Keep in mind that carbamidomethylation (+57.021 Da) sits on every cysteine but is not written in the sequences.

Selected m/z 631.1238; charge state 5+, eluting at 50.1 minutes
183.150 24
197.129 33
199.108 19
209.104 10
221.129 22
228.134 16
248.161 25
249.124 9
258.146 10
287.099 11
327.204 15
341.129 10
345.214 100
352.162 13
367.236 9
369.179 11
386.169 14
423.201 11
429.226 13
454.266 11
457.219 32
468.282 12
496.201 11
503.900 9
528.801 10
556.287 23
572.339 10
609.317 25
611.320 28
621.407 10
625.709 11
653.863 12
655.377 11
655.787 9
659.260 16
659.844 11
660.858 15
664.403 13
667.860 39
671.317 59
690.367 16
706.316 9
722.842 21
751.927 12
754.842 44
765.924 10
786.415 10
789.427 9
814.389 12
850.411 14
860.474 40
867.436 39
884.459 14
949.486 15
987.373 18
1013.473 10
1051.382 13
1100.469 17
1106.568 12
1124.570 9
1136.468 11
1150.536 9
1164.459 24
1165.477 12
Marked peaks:
- y2, 248.161
- y3, 345.214
- y6, 572.339
- y8, 850.411
- y9, 1013.473
- y10, 1150.536
- y11^2, 655.787
- y12^2, 706.316
- y13^2, 754.842
- b2, 249.124
- b4, 457.219
- b5, 556.287
- b6, 671.317
- b8, 867.436
- b10, 1124.570
- b11^2, 611.320
- b12^2, 667.860
- b14^2, 765.924
- y3-18, 327.204
- y7-64, 655.377
- y8-64, 786.415
- y9-64, 949.486
- y13-64^2, 722.842
- b10-18, 1106.568
- a2, 221.129
- a4, 429.226
- internal PV, 197.129
- internal PT, 199.108
- internal AH, 209.104
- internal GGI, 228.134
- internal KE, 258.146
- internal HVD, 352.162
- internal AHVD, 423.201
- internal PVKE, 454.266
- internal KEPI, 468.282
- internal PTCH, 496.201
- internal PTCHY, 659.260
- internal PVKEPI, 664.403
Sequence: TFAHVDPVKEPIPVIPTCHYMM[+15.9949]GGIPTK
Match confidence: low
Competing matches: TFAHVDPVKEPIPVIPTCHYM[+15.9949]MGGIPTK (low)
The fragments leave the site open.

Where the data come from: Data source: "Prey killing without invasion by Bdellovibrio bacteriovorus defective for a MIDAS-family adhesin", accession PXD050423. Conditions of this sample: organism: Escherichia coli prey with Bdellovibrio bacteriovorus predator; strain: B. bacteriovorus HD100 Δbd0875 on E. coli S17-1; material: empty bdelloplasts enriched by Percoll gradient; genotype: predator deletion of bd0875 (MIDAS adhesin). Proteins were digested with trypsin. The spectra come from Q Exactive, and fragmentation was by HCD.